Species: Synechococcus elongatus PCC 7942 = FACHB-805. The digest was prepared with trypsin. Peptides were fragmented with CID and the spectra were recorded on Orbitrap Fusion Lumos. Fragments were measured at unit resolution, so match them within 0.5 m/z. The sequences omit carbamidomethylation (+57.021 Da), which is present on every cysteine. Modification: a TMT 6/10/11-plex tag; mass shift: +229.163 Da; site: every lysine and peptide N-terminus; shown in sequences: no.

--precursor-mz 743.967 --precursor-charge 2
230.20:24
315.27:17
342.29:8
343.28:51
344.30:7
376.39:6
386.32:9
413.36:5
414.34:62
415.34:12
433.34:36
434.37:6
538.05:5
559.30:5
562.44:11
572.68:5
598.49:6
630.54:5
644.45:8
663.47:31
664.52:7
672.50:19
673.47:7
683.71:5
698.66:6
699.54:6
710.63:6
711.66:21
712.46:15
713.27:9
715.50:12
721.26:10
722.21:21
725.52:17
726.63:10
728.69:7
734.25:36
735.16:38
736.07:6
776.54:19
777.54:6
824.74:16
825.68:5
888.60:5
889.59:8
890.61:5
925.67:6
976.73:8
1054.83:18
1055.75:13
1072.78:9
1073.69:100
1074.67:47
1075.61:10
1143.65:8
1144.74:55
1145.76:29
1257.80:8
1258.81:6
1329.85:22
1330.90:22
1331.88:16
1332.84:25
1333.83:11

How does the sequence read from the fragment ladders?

The precursor, m/z 743.967 with charge state 2+, has neutral mass 1485.919 Da.

Start at 19.018 (water plus a proton) and follow the y series from the C-terminus:
y1 376.39: +357.37 = K(+229.16)
y2 433.34: +56.95 = G
y3 562.44: +129.10 = E
y4 663.47: +101.03 = T
y5 776.54: +113.07 = L/I
y6 889.59: +113.05 = L/I
y7 976.73: +87.14 = S
y8 1073.69: +96.96 = P
y9 1144.74: +71.05 = A
MH+ minus the last y ion: 342.19 = L/I with the terminal +229.16

b series (read from the N-terminus; start 1.007, a proton):
b1 343.28: +342.27 = L/I with the terminal +229.16
b2 414.34: +71.06 = A
b4 598.49: +184.15 = maybe A + L/I, or P + S; order not shown
b5 711.66: +113.17 = L/I
b6 824.74: +113.08 = L/I
b7 925.67: +100.93 = T
b8 1054.83: +129.16 = E
MH+ - H2O - last b ion: 414.09 = maybe G + K(+229.16); order not shown

The match is IAPSLLTEGK (calculated mass 1485.917 Da). Note that the steps do not separate L from I.

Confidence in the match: 99%
Fragment annotation: 315.27 a1, 343.28 b1, 376.39 y1, 386.32 a2, 414.34 b2, 433.34 y2, 434.37 y2 isotope, 562.44 y3, 598.49 b4, 663.47 y4, 664.52 y4 isotope, 711.66 b5, 735.16 parent-H2O 2+, 776.54 y5, 777.54 y5 isotope, 824.74 b6, 825.68 b6 isotope, 889.59 y6, 890.61 y6 isotope, 925.67 b7, 976.73 y7, 1054.83 b8, 1055.75 b8 isotope, 1073.69 y8, 1074.67 y8 isotope, 1144.74 y9, 1145.76 y9 isotope